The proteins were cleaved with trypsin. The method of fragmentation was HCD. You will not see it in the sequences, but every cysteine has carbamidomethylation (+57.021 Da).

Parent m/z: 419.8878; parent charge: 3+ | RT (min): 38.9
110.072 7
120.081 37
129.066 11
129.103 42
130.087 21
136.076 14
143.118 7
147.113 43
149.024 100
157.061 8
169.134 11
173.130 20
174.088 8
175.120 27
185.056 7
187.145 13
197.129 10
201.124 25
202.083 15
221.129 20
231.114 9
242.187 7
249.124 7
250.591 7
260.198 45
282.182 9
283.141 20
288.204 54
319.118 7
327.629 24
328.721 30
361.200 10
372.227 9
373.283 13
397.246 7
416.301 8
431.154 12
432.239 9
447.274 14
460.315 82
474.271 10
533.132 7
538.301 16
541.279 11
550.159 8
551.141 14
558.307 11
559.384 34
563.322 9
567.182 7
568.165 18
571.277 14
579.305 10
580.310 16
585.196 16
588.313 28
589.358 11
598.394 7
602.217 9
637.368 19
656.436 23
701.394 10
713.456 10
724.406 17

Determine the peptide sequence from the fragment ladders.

Precursor m/z 419.8878 at 3+ works out to 1256.642 Da neutral mass.

y series, read from the C-terminus, starting from water plus a proton (19.018):
y1 147.113: +128.095 = K
y2 260.198: +113.085 = L/I
y3 373.283: +113.085 = L/I
y4 460.315: +87.032 = S
y5 559.384: +99.069 = V
y6 656.436: +97.052 = P
y7 713.456: +57.020 = G
Between the last y ion and the whole peptide (MH+): 544.19 = residues not identified by this step

b series, read from the N-terminus, starting from a proton (1.007):
b2 202.083: +201.076 = a mass that would fit N + S
b4 431.154: +229.071 = a mass that would fit D + N
b6 602.217: +171.063 = a mass that would fit G + N

b 431.154 plus y 713.456 differs from the neutral mass plus two protons by 114.05 = N

These steps get as far as [201.076][229.071]NGPVSLLK, leaving the gaps open. Read L as L or I.

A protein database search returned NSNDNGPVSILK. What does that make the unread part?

NS weighs 201.075, for the gap of 201.076.
ND weighs 229.070, for the gap of 229.071.
Its calculated mass is 1256.636 Da, and the precursor gives 1256.642.

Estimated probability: 99%
Fragment assignments: [(129.103, "y1-H2O"), (130.087, "y1-NH3"), (147.113, "y1"), (174.088, "a2"), (185.056, "b2-NH3"), (187.145, "y3++"), (202.083, "b2"), (242.187, "y2-H2O"), (260.198, "y2"), (328.721, "y6++"), (373.283, "y3"), (397.246, "int(PVSI)"), (431.154, "b4"), (460.315, "y4"), (559.384, "y5"), (585.196, "b6-NH3"), (602.217, "b6"), (656.436, "y6"), (713.456, "y7")]